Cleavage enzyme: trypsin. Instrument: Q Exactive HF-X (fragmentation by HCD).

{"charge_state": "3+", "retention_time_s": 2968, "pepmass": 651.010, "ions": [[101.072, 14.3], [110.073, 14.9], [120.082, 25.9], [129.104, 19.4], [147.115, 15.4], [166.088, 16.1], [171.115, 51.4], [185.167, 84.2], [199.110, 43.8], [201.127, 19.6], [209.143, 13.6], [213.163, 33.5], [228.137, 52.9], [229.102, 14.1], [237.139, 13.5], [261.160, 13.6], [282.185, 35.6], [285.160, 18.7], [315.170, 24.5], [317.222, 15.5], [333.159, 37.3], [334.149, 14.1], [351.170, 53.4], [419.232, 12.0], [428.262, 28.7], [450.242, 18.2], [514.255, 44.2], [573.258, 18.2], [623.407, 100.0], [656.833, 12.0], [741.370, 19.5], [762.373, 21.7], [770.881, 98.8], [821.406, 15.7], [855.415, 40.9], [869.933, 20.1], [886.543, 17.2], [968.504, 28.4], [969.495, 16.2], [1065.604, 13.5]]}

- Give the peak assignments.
  147.115	y1 +K
261.160	y2 +N
419.232	y4 +SA
741.370	y8
855.415	y9 +N
968.504	y10 +I
656.833	y13++ +MNV
770.881	y15++ +PM
821.406	y16++ +T
869.933	y17++ +P
213.163	b2 +VL
129.104	y1-H2O
315.170	y3-NH3
762.373	y15-NH3++
185.167	a2
285.160	int(ING)
573.258	int(PMMNV)
110.073	immonium H

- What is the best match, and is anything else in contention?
  * VLPTPMMNVINGGAHSANK | 99%

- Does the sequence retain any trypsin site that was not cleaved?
  None.

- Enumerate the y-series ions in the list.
  y1, y2, y4, y8, y9, y10, y13, y15, y16 and y17.